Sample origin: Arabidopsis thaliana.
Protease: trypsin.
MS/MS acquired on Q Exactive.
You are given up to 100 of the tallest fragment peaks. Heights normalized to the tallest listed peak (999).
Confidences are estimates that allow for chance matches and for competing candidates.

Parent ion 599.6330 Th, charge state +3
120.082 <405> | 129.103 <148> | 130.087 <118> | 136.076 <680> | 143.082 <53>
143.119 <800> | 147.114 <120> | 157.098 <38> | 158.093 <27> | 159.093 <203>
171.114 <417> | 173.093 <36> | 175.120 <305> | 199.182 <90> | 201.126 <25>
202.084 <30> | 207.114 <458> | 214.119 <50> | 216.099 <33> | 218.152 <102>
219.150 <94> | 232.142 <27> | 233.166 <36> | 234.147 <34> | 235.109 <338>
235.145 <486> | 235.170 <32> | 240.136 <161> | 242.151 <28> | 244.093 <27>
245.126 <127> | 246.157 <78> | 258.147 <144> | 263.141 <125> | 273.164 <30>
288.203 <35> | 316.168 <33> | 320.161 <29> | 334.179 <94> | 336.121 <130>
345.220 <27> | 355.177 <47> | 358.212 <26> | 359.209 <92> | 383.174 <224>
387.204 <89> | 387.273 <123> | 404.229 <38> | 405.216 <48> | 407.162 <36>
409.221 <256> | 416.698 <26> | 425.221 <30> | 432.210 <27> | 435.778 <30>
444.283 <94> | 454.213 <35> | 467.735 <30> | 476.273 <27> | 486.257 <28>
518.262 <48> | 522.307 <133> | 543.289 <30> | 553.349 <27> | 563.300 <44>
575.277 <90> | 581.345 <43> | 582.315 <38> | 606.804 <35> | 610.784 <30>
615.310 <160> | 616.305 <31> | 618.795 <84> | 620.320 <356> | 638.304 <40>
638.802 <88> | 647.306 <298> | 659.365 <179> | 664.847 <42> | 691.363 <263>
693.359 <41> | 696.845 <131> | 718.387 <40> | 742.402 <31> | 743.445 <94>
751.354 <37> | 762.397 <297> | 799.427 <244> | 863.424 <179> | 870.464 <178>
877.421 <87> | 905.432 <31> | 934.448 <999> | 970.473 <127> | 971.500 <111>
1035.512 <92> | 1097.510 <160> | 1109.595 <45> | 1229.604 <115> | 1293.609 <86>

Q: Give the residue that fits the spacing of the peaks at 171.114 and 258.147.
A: The observed gap, 87.033, agrees with the residue mass of serine (S), 87.032.

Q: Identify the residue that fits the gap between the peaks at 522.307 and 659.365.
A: The match is histidine (H): gap 137.058, residue mass 137.059.

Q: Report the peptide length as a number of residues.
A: 17 residues long.

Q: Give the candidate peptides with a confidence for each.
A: AVSFVGSNTAGM(+15.99)HIYAR
Conf.: 99%

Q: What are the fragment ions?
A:
* 175.120 = y1+
* 246.157 = y2+
* 409.221 = y3+
* 522.307 = y4+
* 659.365 = y5+
* 432.210 = y7++
* 934.448 = y8+
* 467.735 = y8++
* 1035.512 = y9+
* 518.262 = y9++
* 575.277 = y10++
* 618.795 = y11++
* 1293.609 = y12+
* 647.306 = y12++
* 696.845 = y13++
* 171.114 = b2+
* 258.147 = b3+
* 405.216 = b4+
* 863.424 = b9+
* 638.304 = b13++
* 158.093 = y1-NH3+
* 742.402 = y6-CH4SO+
* 799.427 = y7-CH4SO+
* 870.464 = y8-CH4SO+
* 486.257 = y9-CH4SO++
* 1229.604 = y12-CH4SO+
* 615.310 = y12-CH4SO++
* 638.802 = y12-NH3++
* 664.847 = y13-CH4SO++
* 240.136 = b3-H2O+
* 387.204 = b4-H2O+
* 543.289 = b6-H2O+
* 143.119 = a2+
* 129.103 = int VG-CO
* 157.098 = int VG
* 173.093 = int TA
* 202.084 = int SN
* 207.114 = int SF-CO
* 216.099 = int NT
* 235.109 = int SF
* 316.168 = int VSF-H2O
* 334.179 = int VSF
* 120.082 = immonium F
* 136.076 = immonium Y